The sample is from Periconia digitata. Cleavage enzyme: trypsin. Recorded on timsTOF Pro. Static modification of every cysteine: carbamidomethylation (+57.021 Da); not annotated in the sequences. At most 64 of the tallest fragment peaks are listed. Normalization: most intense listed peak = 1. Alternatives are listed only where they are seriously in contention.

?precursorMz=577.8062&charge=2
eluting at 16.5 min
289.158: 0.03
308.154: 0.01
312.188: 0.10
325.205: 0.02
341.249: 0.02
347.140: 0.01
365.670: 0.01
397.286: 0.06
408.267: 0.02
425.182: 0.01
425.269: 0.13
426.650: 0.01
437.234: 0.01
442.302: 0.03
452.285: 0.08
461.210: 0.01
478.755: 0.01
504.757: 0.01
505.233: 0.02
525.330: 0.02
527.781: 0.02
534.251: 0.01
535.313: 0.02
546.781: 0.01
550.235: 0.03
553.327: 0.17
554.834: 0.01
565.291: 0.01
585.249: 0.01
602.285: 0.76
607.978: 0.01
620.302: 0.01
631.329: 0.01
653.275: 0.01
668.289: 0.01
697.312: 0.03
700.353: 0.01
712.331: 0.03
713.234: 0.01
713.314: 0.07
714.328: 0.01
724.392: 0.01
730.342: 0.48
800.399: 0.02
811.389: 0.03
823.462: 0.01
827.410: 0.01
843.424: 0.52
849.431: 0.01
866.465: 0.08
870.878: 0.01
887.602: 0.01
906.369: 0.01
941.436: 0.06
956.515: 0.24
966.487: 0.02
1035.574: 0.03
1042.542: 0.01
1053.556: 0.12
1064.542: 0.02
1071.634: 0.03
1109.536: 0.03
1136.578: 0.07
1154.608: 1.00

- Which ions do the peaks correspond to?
  - y2, 289.16
- b3, 312.19
- y6(2+), 365.67
- b4, 425.27
- internal-PLLQ, 452.29
- y8(2+), 478.76
- y4, 505.23
- a5, 525.33
- b5-H2O, 535.31
- b5, 553.33
- y5-NH3, 585.25
- y5, 602.29
- y6-H2O, 712.33
- y6-NH3, 713.31
- y6, 730.34
- y7, 843.42
- b8-NH3, 849.43
- b8, 866.47
- y8, 956.52
- y9, 1053.56
- precursor, 1154.61

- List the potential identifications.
  TPLLQPTDNR - very strong, 99%

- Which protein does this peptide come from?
  Major facilitator superfamily (MFS) profile domain-containing protein (PDIGIT_LOCUS1818, A0A9W4U3M5), residues 65 to 74.